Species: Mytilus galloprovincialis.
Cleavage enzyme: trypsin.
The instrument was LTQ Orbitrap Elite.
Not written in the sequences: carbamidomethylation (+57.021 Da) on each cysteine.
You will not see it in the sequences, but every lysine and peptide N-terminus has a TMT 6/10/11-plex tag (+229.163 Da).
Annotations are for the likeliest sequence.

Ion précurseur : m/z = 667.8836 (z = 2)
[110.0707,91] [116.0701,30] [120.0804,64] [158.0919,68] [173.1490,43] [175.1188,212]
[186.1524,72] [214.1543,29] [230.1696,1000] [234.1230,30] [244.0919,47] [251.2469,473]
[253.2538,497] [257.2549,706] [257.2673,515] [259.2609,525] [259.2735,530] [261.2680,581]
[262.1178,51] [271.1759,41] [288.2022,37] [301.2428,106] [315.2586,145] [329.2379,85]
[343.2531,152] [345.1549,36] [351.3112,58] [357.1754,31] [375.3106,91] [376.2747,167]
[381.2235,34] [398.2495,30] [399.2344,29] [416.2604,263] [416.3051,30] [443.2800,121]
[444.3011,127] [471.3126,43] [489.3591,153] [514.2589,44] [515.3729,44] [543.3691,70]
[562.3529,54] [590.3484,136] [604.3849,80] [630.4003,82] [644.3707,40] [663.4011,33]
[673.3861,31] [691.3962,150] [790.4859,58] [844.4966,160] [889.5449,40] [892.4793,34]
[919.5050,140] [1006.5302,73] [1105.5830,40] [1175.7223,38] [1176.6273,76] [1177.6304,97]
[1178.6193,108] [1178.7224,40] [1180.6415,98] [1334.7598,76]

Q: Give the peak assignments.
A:
120.0804,F immonium
158.0919,y1-NH3
175.1188,y1
230.1696,tag ion
271.1759,y2-NH3
288.2022,y2
301.2428,a1
329.2379,b1
398.2495,y3-H2O
399.2344,y3-NH3
416.2604,y3
443.2800,b2
514.2589,y4-NH3
562.3529,a3
590.3484,b3
644.3707,y5
663.4011,a4
673.3861,b4-H2O
691.3962,b4
892.4793,y7
919.5050,b6
1006.5302,y8
1334.7598,p

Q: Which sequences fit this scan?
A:
1. VNFTIDQIR 99%

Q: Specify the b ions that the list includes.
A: b1, b2, b3, b4 and b6.

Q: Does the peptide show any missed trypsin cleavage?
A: The peptide contains none.

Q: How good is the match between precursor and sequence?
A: A theoretical m/z of 667.8851 puts the error at -2.3 ppm.